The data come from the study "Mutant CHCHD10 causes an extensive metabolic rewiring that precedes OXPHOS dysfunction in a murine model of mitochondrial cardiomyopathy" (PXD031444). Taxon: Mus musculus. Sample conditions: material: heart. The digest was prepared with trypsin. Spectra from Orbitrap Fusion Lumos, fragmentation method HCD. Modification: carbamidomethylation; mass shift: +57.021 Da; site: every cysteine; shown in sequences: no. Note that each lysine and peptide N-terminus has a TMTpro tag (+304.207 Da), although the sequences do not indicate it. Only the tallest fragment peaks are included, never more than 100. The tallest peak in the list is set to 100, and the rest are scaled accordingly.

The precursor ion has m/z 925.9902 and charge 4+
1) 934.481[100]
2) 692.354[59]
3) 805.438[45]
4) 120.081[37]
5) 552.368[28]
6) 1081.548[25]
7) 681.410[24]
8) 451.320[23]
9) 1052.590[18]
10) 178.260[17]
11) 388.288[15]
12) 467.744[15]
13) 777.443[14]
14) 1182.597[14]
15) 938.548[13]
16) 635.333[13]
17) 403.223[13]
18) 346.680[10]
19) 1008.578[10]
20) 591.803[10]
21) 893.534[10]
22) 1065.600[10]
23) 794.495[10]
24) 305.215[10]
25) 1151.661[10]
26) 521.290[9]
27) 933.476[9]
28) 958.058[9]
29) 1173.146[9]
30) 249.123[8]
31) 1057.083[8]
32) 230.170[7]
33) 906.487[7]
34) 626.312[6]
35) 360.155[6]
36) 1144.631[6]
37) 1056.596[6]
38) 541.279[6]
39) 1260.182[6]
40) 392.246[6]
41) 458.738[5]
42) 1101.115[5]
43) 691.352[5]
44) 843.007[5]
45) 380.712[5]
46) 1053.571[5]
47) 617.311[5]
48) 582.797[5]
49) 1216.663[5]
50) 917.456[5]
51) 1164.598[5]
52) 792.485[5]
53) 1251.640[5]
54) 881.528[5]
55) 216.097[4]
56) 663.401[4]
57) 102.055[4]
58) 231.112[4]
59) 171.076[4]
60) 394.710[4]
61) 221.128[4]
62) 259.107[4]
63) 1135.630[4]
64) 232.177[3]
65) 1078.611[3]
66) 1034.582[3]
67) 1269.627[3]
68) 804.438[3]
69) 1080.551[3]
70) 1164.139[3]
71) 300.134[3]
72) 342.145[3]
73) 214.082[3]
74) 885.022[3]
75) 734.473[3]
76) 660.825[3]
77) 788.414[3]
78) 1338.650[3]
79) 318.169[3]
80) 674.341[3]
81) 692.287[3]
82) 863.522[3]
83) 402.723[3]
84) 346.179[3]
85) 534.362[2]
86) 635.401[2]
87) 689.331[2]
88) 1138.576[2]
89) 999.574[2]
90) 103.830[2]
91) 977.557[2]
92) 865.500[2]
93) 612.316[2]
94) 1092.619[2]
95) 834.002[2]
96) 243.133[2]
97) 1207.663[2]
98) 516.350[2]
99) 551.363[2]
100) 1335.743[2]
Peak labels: y1 +K (451.320) | y2 +T (552.368) | y3 +E (681.410) | y4 +L (794.495) | y5 +S (881.528) | y6 +G (938.548) | y7 +N (1052.590) | y8 +V (1151.661) | y9++ +K (792.485) | y10++ +T (843.007) | y11++ +T (893.534) | y12++ +E (958.058) | y13++ +T (1008.578) | y14++ +N (1065.600) | y15++ +A (1101.115) | y16++ +S (1144.631) | y17++ +G (1173.146) | y18++ +S (1216.663) | y19++ +S (1260.182) | b1 +S (392.246) | b2 +E (521.290) | b3 +N (635.333) | b4 +G (692.354) | b5 +L (805.438) | b6 +E (934.481) | b7 +F (1081.548) | b8 +T (1182.597) | b9 +S (1269.627) | y2-H2O (534.362) | y3-H2O (663.401) | y5-H2O (863.522) | y7-H2O (1034.582) | y10-H2O++ (834.002) | y11-NH3++ (885.022) | y13-H2O++ (999.574) | y14-H2O++ (1056.596) | y14-NH3++ (1057.083) | y16-H2O++ (1135.630) | y17-H2O++ (1164.139) | y18-H2O++ (1207.663) | b4-H2O (674.341) | b5-NH3 (788.414) | b6-NH3 (917.456) | b10-H2O (1338.650) | a5 (777.443) | a6 (906.487) | int NT (216.097) | int FT-CO (221.128) | int FT-H2O (231.112) | int LE (243.133) | int FT (249.123) | int TTK (635.401) | int TTKV (734.473) | imm E (102.055) | imm F (120.081) | tag ion (305.215)
Top hit: SENGLEFTSSGSANTETTKVNGSLETK (prob. 0.99)
Chemical formula: C138[13C]21H261N35[15N]6O58
Calculated monoisotopic mass: 3699.9261 Da
Precursor mass error: +1.5 ppm
Explained intensity: 74%
From protein: Non-selective voltage-gated ion channel VDAC1 (Vdac1, Q60932)
Location: 48-74
Protein's organism: Mus musculus